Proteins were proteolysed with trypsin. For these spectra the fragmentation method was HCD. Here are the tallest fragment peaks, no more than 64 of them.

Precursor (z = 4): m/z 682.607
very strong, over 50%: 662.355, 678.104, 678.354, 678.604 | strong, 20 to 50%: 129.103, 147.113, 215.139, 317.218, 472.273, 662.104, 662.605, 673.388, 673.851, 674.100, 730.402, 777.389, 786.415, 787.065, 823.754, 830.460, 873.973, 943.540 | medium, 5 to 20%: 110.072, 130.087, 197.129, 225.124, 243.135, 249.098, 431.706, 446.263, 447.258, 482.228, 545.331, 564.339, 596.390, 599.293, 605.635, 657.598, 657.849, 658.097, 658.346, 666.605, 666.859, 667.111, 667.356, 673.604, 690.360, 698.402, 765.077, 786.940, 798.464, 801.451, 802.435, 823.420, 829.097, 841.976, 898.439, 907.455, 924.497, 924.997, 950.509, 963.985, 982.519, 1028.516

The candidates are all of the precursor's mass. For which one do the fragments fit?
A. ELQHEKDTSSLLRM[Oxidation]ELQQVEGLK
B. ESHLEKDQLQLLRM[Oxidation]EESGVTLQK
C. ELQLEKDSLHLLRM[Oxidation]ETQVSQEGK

A - ELQHEKDTSSLLRM[Oxidation]ELQQVEGLK. For the b and y ions, the match counts are 18 for A, 1 for B and 4 for C.

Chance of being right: 0.99
Peak assignments:
- 110.07: Imm-H
- 129.10: y1-H2O
- 130.09: y1-NH3
- 147.11: y1
- 215.14: a2
- 225.12: b2-H2O
- 243.14: b2
- 317.22: y3
- 431.71: b7-H2O^2
- 446.26: y4
- 482.23: b8-H2O^2
- 545.33: y5
- 666.61: prec-CH4SO^4
- 666.86: prec-CH4SO^4 isotope
- 667.11: prec-CH4SO^4 2nd isotope
- 667.36: prec-CH4SO^4 3rd isotope
- 673.39: y6
- 673.85: y11^2
- 678.10: prec-H2O^4
- 678.35: prec-NH3^4
- 678.60: prec-NH3^4 isotope
- 698.40: y12-CH4SO^2
- 730.40: y12^2
- 786.42: y20^3
- 786.94: y13^2
- 798.46: y14-CH4SO^2
- 801.45: y7
- 823.42: b21^3
- 823.75: b21^3 isotope
- 829.10: y21^3
- 830.46: y14^2
- 841.98: y15-CH4SO^2
- 873.97: y15^2
- 898.44: b15-H2O^2
- 907.46: b15^2
- 924.50: y16^2
- 925.00: y16^2 isotope
- 963.99: b16^2